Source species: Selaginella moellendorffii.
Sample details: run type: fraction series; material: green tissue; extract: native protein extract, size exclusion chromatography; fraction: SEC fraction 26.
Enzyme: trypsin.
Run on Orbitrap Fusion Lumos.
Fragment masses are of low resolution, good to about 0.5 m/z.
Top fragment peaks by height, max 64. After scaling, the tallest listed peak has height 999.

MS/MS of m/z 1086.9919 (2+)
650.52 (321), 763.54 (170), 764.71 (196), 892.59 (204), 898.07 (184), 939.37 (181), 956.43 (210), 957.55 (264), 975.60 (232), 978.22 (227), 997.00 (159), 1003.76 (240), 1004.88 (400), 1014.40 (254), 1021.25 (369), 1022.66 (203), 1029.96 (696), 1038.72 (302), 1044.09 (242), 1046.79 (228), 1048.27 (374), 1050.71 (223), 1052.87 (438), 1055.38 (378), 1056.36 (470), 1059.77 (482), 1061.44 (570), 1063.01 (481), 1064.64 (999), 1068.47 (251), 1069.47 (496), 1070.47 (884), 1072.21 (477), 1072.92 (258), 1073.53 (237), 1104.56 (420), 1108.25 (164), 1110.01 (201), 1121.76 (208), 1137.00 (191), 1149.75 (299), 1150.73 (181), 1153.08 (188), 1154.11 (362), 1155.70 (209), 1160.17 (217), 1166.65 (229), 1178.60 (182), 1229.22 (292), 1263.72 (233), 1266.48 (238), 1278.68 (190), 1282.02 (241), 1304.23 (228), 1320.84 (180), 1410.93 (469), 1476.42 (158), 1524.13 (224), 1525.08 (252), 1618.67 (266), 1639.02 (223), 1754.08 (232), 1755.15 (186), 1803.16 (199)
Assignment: DKQYDLNFKEENNDGSEK
Confidence in the match: 0.99
PTMs: none; Chemical formula: C91H137N25O37; Monoisotopic mass: 2171.9607 Da; Precursor mass error: +3.9 ppm; Bonds covered: 6 of 17; Measured neutral mass: 2171.969 Da
Assignments:
ion	m/z
y8	892.59
y10 +KE	1149.75
y13 +LNF	1524.13
y17²⁺	1029.96
b5	650.52
b12	1525.08
b14 +ND	1754.08
y11-H2O	1278.68
b10-H2O	1263.72
y7 or b6	763.54
y12 or b11	1410.93
y14 or b13	1639.02
y10 isotope	1150.73
b14 isotope	1755.15